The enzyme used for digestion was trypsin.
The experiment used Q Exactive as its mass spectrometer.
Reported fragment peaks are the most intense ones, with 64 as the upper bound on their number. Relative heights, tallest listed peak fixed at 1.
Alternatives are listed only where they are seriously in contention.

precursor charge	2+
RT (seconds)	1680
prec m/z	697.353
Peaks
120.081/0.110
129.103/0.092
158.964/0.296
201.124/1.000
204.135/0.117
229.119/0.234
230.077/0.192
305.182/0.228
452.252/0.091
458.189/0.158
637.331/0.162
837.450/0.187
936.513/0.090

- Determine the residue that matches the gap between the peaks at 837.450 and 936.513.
  Gap of 99.063 observed, consistent with residue mass 99.068 for valine (V).

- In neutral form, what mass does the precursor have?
  1392.691 Da = 2 × (m/z − 1.00728).

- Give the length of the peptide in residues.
  13 residues in total.

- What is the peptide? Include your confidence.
  #1 DLNDVSLANFTGK, confident

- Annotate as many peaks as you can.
  120.081 immonium F | 129.103 y1-H2O | 201.124 a2 | 204.135 y2 | 229.119 b2 | 230.077 int. ND | 305.182 y3 | 452.252 y4 | 458.189 b4 | 637.331 y6 | 837.450 y8 | 936.513 y9

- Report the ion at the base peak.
  You are looking at a2 at m/z 201.124, which corresponds to the first 2 residues (DL), charge 1+, minus CO.

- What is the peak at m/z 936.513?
  The peak at m/z 936.513 comes from y9, that is, the last 9 residues (VSLANFTGK), charge 1+.

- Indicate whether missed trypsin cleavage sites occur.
  The peptide contains none.

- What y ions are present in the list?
  y2, y3, y4, y6, y8 and y9.